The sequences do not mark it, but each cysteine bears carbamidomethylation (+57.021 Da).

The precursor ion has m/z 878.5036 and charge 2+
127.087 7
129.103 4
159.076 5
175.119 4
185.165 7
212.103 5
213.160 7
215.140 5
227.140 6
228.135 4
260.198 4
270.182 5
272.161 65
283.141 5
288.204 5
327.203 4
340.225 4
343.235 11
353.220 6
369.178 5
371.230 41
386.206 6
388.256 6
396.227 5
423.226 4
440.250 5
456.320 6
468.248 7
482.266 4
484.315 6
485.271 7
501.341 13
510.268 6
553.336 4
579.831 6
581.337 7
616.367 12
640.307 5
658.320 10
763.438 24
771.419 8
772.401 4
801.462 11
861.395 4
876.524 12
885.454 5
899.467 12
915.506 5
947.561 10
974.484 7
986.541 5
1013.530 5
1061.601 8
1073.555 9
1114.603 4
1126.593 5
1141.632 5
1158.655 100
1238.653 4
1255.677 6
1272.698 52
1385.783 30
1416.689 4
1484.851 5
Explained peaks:
- y10+, 1158.655
- b3+, 272.161
- y11+, 1272.698
- b4+, 371.230
- y12+, 1385.783
- y6+, 763.438
- y4+, 501.341
- y7+, 876.524
- y5+, 616.367
- a4+, 343.235
- int PNAIFD, 658.320
- y8+, 947.561
- y9+, 1061.601
- int IV-CO, 185.165
- int IV, 213.160
- b6-NH3+, 581.337
- b5+, 484.315
- y3+, 388.256
- b12+, 1255.677
- b4-H2O+, 353.220
- y10++, 579.831
- a5+, 456.320
- y13+, 1484.851
- int PNAI, 396.227
- int PNA, 283.141
- y10-NH3+, 1141.632
- int NP, 212.103
- b2+, 159.076
- int GIV, 270.182
- int VIN, 327.203
- y2+, 260.198
- int IN, 228.135
- y1-H2O+, 129.103
- b12-NH3+, 1238.653
Leading candidate: TGIVINPNAIFDIQIK (confidence 99%)
Modifications: none
Chemical formula: C81H134N20O23
Error: -0.2 ppm
Cleavages seen: 13 of 15
Taxon: Enterobacter cloacae
Stretches of unproven order: T1-G2, I15-K16

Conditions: Taxonomy: Enterobacter cloacae. Conditions of this sample: strain: ATCC 23355; material: cell lysate; extract: streptavidin enrichment of click-labelled proteins. Peptides were produced with trypsin as the protease. MS used: Q Exactive Plus. Where isotope peaks gave a fragment's charge, it was converted to its singly charged m/z.